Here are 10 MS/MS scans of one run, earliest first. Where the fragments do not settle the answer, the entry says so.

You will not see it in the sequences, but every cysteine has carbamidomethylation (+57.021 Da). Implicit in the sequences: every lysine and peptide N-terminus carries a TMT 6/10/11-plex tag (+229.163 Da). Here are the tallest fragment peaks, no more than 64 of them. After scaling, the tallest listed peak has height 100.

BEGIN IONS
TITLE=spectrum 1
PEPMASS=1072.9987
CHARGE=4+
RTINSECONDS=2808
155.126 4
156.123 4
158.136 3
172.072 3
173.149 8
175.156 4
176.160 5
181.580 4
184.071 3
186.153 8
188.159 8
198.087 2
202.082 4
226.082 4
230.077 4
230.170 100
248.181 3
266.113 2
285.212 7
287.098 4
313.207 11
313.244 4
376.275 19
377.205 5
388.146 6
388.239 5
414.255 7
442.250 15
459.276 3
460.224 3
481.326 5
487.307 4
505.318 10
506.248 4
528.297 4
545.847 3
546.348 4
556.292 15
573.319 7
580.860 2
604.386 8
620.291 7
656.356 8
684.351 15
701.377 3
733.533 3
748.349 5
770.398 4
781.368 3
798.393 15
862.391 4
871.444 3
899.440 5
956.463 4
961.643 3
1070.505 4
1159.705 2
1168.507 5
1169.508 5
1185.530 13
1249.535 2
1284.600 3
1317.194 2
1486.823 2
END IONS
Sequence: M[Oxidation]ENQNTGNDVNSGNSENAEKS[Phospho]EQS[Phospho]EKVEK (very low, 20%); M[Oxidation]ENQNTGNDVNS[Phospho]GNSENAEKSEQS[Phospho]EKVEK (very low, 20%); M[Oxidation]ENQNTGNDVNSGNS[Phospho]ENAEKSEQS[Phospho]EKVEK (very low, 20%); M[Oxidation]ENQNTGNDVNS[Phospho]GNS[Phospho]ENAEKSEQSEKVEK (very low, 10%); another sequence or form (very low, 30%)
Fragment ions, assuming the first: intact tag (230.170), y1 (376.275), b1 (377.205), b2-CH4SO (442.250), y4^2 (481.326), y2-H2O (487.307), y2 (505.318), b2 (506.248), y5^2 (545.847), y5^2 13C (546.348), b3-CH4SO (556.292), y3 (604.386), b3 (620.291), b4-CH4SO (684.351), b4 (748.349), b5-CH4SO (798.393), b5 (862.391), b6-CH4SO (899.440), b7-CH4SO (956.463), y4 (961.643), b8-CH4SO (1070.505), y6-H3PO4 (1159.705), b9-CH4SO (1185.530), b9 (1249.535), b10-CH4SO (1284.600)

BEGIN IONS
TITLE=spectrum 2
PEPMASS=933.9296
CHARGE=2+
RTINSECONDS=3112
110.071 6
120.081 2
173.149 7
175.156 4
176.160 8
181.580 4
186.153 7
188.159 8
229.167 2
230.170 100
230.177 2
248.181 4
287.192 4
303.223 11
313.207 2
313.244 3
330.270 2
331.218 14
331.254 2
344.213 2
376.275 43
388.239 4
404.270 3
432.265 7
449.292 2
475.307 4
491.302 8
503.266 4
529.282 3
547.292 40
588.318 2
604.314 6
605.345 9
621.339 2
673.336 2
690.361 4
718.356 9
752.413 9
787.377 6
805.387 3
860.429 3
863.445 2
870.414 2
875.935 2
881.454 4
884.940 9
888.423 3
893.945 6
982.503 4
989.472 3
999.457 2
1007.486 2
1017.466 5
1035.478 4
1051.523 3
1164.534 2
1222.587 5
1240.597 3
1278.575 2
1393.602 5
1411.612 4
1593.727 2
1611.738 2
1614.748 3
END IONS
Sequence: TTDGNS[Phospho]TEFNDK (moderate, 80%); TTDGNST[Phospho]EFNDK (very low, 20%)
Fragment ions, assuming the first: imm F (120.081), intact tag (230.170), a1 (303.223), b1 (331.218), y1 (376.275), a2 (404.270), b2 (432.265), y2 (491.302), b3-H2O (529.282), b3 (547.292), y3-NH3 (588.318), b4 (604.314), y3 (605.345), a5 (690.361), b5 (718.356), y4 (752.413), b6-H3PO4 (787.377), y5-H2O (863.445), y5 (881.454), p-H3PO4^2 (884.940), b7-H3PO4 (888.423), y6 (982.503), b8-H3PO4 (1017.466), y7-H3PO4 (1051.523), b9-H3PO4 (1164.534), y9-H3PO4 (1222.587), b10-H3PO4 (1278.575), b11-H3PO4 (1393.602)

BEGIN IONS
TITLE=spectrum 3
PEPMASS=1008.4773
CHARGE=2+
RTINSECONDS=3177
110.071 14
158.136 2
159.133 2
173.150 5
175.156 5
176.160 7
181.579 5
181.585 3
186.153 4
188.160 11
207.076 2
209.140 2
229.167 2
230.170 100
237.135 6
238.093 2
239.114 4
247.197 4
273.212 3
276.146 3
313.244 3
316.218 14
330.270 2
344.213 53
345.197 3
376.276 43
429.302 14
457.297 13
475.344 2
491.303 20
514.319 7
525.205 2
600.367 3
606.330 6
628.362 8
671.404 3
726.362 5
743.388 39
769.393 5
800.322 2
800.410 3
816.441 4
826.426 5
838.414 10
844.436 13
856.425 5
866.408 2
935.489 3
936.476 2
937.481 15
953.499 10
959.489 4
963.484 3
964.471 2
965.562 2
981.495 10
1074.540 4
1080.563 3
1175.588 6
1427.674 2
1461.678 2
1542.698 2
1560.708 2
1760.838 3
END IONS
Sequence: NIGNDTHVS[Phospho]YDDK (very high, 99%)
Fragment ions: imm H (110.071), int. HV-CO (209.140), intact tag (230.170), int. HV (237.135), int. TH (239.114), a1 (316.218), b1 (344.213), y1 (376.276), a2 (429.302), b2 (457.297), y2 (491.303), b3 (514.319), a4 (600.367), y3 (606.330), b4 (628.362), b5-NH3 (726.362), b5 (743.388), y4 (769.393), a6 (816.441), b6-H2O (826.426), y5-H3PO4 (838.414), b6 (844.436), y6-H3PO4 (937.481), a7 (953.499), p-H3PO4^2 (959.489), b7-H2O (963.484), b7-NH3 (964.471), b7 (981.495), y7-H3PO4 (1074.540), b8 (1080.563), y8-H3PO4 (1175.588), b11-H3PO4 (1427.674), y11-H3PO4 (1461.678), b12-H3PO4 (1542.698)

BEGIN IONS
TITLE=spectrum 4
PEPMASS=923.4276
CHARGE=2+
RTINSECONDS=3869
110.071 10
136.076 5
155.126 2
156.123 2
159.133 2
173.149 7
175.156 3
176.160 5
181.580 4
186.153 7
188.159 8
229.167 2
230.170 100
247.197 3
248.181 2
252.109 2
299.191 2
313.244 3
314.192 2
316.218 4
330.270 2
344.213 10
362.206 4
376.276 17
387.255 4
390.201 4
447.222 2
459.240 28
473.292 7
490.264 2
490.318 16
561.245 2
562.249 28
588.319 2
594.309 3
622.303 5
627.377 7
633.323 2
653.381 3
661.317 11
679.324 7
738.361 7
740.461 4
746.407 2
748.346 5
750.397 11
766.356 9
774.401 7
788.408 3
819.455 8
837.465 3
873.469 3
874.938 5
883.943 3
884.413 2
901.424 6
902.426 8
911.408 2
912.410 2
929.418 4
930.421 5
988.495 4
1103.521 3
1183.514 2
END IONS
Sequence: NDYGSYPS[Phospho]YNK (high, 90%); NDYGS[Phospho]YPSYNK (very low, 5%)
Fragment ions, assuming the first: imm Y (136.076), intact tag (230.170), a1 (316.218), b1 (344.213), y1 (376.276), b2 (459.240), y2-NH3 (473.292), y2 (490.318), a3 (594.309), b3 (622.303), y3 (653.381), b4-H2O (661.317), b4 (679.324), a5 (738.361), b5-H2O (748.346), b5 (766.356), y5-H3PO4 (819.455), a6 (901.424), b6-H2O (911.408), b6 (929.418)

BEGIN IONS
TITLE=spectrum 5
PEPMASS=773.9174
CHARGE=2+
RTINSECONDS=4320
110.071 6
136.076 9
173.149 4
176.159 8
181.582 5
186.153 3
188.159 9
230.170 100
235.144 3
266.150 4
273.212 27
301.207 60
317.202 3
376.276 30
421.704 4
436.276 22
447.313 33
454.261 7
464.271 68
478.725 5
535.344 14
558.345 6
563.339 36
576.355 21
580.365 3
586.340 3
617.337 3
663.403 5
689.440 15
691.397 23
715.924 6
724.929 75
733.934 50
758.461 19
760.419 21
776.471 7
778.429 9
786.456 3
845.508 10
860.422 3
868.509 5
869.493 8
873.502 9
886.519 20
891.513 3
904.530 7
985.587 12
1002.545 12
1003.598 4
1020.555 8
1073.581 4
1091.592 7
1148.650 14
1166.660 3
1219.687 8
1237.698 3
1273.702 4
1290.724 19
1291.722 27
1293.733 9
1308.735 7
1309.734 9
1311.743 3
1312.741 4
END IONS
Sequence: AYVQS[Phospho]IEAK (very high, 99%)
Fragment ions: imm Y (136.076), intact tag (230.170), a1 (273.212), b1 (301.207), y1 (376.276), a2 (436.276), y2 (447.313), b2 (464.271), a3 (535.344), y3-H2O (558.345), b3 (563.339), y3 (576.355), a4 (663.403), y4 (689.440), b4 (691.397), p-H3PO4^2 (724.929), y5-H3PO4 (758.461), b5-H3PO4 (760.419), b6-H3PO4 (873.502), y6-H3PO4 (886.519), y7-H3PO4 (985.587), b7-H3PO4 (1002.545), b8-H3PO4 (1073.581), y8-H3PO4 (1148.650)

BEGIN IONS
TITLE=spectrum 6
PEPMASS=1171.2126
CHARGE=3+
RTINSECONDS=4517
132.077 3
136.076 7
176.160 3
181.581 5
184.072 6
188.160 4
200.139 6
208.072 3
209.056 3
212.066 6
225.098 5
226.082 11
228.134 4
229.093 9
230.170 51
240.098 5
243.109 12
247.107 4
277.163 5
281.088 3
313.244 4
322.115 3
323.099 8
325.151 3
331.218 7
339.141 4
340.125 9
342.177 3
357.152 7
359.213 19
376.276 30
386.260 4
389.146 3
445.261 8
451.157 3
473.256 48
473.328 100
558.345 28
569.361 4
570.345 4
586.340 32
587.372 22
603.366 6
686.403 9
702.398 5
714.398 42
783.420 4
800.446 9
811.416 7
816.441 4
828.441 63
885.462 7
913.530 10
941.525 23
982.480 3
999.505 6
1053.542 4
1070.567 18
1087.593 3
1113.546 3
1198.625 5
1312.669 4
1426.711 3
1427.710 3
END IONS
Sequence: ENIQNIEQNNINNQYNQNNS[Phospho]NDNPK (very high, 99%)
Fragment ions: imm Y (136.076), int. NI-CO (200.139), int. NI (228.134), int. NN (229.093), intact tag (230.170), int. QN (243.109), a1 (331.218), int. NNI (342.177), int. QNN (357.152), b1 (359.213), y1 (376.276), a2 (445.261), b2 (473.256), y2 (473.328), a3 (558.345), y3-H2O (569.361), y3-NH3 (570.345), b3 (586.340), y3 (587.372), a4 (686.403), y4 (702.398), b4 (714.398), a5 (800.446), b5-NH3 (811.416), y5 (816.441), b5 (828.441), y6-H3PO4 (885.462), a6 (913.530), b6 (941.525), y7-H3PO4 (999.505), b7-NH3 (1053.542), b7 (1070.567), y8-H3PO4 (1113.546), b8 (1198.625), b9 (1312.669), b10 (1426.711), b10 13C (1427.710)

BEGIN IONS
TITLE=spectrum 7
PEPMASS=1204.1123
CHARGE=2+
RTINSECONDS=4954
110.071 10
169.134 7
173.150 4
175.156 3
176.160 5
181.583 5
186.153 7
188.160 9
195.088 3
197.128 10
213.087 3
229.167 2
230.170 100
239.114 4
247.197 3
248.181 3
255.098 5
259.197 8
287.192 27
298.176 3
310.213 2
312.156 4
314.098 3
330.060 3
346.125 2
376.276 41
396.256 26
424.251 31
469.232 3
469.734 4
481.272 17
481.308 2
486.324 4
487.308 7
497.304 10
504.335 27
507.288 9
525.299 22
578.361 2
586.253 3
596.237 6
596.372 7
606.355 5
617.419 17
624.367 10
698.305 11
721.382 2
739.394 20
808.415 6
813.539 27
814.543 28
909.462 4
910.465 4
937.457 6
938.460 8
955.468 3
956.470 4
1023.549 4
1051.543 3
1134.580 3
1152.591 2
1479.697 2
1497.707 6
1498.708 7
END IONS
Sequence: GHTVDSELT[Phospho]TEDPVIQK (very low, 35%); GHTVDS[Phospho]ELTTEDPVIQK (very low, 30%); GHTVDSELTT[Phospho]EDPVIQK (very low, 30%)
Fragment ions, assuming the first: imm H (110.071), int. PV-CO (169.134), int. PV (197.128), int. DP (213.087), intact tag (230.170), int. HT (239.114), a1 (259.197), b1 (287.192), int. PVI (310.213), int. DPV (312.156), int. TED (346.125), y1 (376.276), a2 (396.256), b2 (424.251), y2-H2O (486.324), y2-NH3 (487.308), a3 (497.304), y2 (504.335), b3-H2O (507.288), b3 (525.299), a4 (596.372), b4-H2O (606.355), y3 (617.419), b4 (624.367), b5-H2O (721.382), b5 (739.394), b6-H2O (808.415), y5 (813.539), y5 13C (814.543), b7-H2O (937.457), b7-H2O 13C (938.460), b7 (955.468), b7 13C (956.470)

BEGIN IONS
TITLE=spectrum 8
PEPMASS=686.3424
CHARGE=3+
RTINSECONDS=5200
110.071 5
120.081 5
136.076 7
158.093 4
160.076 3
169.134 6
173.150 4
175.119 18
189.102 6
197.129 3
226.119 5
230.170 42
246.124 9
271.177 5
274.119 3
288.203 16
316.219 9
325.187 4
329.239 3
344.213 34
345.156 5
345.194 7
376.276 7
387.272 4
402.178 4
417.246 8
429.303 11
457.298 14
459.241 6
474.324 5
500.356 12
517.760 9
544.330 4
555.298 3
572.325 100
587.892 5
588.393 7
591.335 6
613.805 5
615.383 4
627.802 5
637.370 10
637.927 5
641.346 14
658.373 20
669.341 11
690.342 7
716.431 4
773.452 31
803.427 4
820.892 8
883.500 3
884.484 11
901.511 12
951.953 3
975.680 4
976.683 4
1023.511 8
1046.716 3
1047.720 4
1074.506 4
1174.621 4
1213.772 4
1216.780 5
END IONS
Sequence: VFDRDGDGYISADELR (very high, 99%)
Fragment ions: imm F (120.081), imm Y (136.076), y1-NH3 (158.093), y1 (175.119), intact tag (230.170), y2-NH3 (271.177), y2 (288.203), b1 (329.239), y3 (417.246), b7^2 (517.760), b3 (591.335), b9^2 (627.802), y6 (690.342), y7 (803.427), b13^2 (820.892), y9 (1023.511), b8-NH3 (1074.506)

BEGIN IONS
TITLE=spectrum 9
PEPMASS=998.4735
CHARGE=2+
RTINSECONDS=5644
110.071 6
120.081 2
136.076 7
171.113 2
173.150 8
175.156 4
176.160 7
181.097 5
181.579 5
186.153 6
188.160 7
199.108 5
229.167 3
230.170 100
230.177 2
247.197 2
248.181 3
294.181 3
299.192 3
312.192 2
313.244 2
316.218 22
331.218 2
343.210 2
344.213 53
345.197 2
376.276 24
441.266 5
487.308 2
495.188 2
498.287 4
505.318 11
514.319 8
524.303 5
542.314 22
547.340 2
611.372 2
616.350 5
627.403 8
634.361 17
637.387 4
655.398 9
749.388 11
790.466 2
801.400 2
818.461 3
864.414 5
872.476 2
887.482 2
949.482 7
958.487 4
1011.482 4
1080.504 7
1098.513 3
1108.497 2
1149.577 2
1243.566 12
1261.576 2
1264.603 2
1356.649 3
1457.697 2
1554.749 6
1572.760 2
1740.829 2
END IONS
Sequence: NPTIYS[Phospho]FDDEEK (very high, 99%)
Fragment ions: imm F (120.081), imm Y (136.076), int. PT-CO (171.113), int. PT-H2O (181.097), int. PT (199.108), intact tag (230.170), int. PTI-H2O (294.181), int. PTI (312.192), a1 (316.218), b1 (344.213), y1 (376.276), b2 (441.266), y2-H2O (487.308), y2 (505.318), a3 (514.319), b3-H2O (524.303), b3 (542.314), y3-H2O (616.350), a4 (627.403), y3 (634.361), b4-H2O (637.387), b4 (655.398), y4 (749.388), a5 (790.466), b5 (818.461), y5 (864.414), b6-H3PO4 (887.482), p-H3PO4^2 (949.482), y6 (1011.482), y7-H3PO4 (1080.504), b8-H3PO4 (1149.577), y8-H3PO4 (1243.566), b9-H3PO4 (1264.603), y9-H3PO4 (1356.649), y10-H3PO4 (1457.697), y11-H3PO4 (1554.749)

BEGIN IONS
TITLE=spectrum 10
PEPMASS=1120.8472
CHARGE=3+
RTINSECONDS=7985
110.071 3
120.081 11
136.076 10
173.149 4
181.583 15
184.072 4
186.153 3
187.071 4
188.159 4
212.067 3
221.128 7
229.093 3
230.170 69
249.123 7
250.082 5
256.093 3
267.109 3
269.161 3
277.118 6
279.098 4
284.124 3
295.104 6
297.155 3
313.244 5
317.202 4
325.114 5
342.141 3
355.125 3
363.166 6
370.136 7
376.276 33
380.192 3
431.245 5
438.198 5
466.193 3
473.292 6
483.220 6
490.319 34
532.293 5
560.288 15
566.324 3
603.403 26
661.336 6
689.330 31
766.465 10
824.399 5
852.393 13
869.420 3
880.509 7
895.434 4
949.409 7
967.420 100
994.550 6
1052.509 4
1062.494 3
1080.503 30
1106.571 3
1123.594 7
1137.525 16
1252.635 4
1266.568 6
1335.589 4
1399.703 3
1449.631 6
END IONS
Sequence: SNEEYDIGES[Phospho]NIEATFEENNYLNK (high, 85%); SNEEYDIGESNIEAT[Phospho]FEENNYLNK (very low, 15%)
Fragment ions, assuming the first: imm F (120.081), imm Y (136.076), int. GE (187.071), int. TF-CO (221.128), int. NN (229.093), intact tag (230.170), int. TF (249.123), int. FE (277.118), int. YD (279.098), b1 (317.202), y1 (376.276), b2 (431.245), y2-NH3 (473.292), y2 (490.319), a3 (532.293), b3 (560.288), y3 (603.403), a4 (661.336), b4 (689.330), y4 (766.465), a5 (824.399), b5 (852.393), y5 (880.509), b6-H2O (949.409), b6 (967.420), y6 (994.550), a7 (1052.509), b7-H2O (1062.494), b7 (1080.503), y7-NH3 (1106.571), y7 (1123.594), b8 (1137.525), y8 (1252.635), b9 (1266.568), b10-H3PO4 (1335.589), y9 (1399.703), b11-H3PO4 (1449.631)

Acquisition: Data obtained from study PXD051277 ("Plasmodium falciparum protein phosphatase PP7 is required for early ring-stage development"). In terms of species, the sample is from Plasmodium falciparum 3D7. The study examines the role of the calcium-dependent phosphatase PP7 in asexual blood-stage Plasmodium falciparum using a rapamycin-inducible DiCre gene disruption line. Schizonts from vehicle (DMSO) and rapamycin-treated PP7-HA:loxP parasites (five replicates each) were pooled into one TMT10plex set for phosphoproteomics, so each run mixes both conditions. Sample details: strain: 3D7 DiCre PP7-HA:loxP; material: schizonts (saponin-lysed parasite pellet); medium: RPMI 1640 with Albumax II in human erythrocytes; extract: SMOAC phosphopeptide enrichment, basic reversed-phase fractionation; tmt channels: vehicle (DMSO) vs rapamycin-induced PP7 disruption, 5 each; fraction: fraction 4. Digestion: trypsin. Note that the data were acquired on Orbitrap Eclipse with HCD fragmentation.